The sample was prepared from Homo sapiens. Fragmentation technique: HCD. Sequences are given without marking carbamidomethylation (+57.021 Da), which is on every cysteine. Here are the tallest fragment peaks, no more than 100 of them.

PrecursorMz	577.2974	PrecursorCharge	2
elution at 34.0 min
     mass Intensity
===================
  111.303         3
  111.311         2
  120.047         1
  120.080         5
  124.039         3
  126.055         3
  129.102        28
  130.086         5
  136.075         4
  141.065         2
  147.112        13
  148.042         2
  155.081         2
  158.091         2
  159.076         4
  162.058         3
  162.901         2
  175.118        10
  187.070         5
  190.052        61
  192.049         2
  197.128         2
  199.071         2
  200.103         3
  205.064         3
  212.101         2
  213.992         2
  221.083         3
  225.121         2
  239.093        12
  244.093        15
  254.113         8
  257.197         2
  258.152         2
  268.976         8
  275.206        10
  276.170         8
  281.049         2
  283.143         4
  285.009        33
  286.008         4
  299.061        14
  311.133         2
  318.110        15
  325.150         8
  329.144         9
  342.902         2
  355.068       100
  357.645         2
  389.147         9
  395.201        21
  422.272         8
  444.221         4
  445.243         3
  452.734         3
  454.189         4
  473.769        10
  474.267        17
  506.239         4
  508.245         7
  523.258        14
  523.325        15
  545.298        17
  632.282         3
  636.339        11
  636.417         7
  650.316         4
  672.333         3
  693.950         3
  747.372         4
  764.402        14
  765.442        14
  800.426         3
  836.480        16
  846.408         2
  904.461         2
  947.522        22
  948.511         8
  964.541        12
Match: (+42.01)-M(+15.99)QAEITFKK
Assignment confidence: firm, 99%
Could also be: none in contention
PTMs: acetylation on the N-terminus and oxidation on M1
Chemical formula: C51H84N12O16S
Monoisotopic mass: 1152.5849 Da
Precursor error: -4.0 ppm
Explained intensity: 44%
Backbone bonds with an ion: 7 of 8
Protein's organism: Homo sapiens
Peak annotations: y1 at 147.112, y2 at 275.206, y3 at 422.272, y4 at 523.325, y6 at 765.442, y7 at 836.480, y8 at 964.541, b1 at 190.052, b2 at 318.110, b3 at 389.147, y1-H2O at 129.102, y1-NH3 at 130.086, y2-H2O at 257.197, y8-NH3 at 947.522, y8-H2O²⁺ at 473.769, y8-NH3²⁺ at 474.267, b2-CH4SO at 254.113, b3-CH4SO at 325.150, b4-CH4SO at 454.189, a1 at 162.058, precursor-CH4SO²⁺ at 545.298, int. QAE-H2O at 311.133, int. QAE at 329.144, imm F at 120.080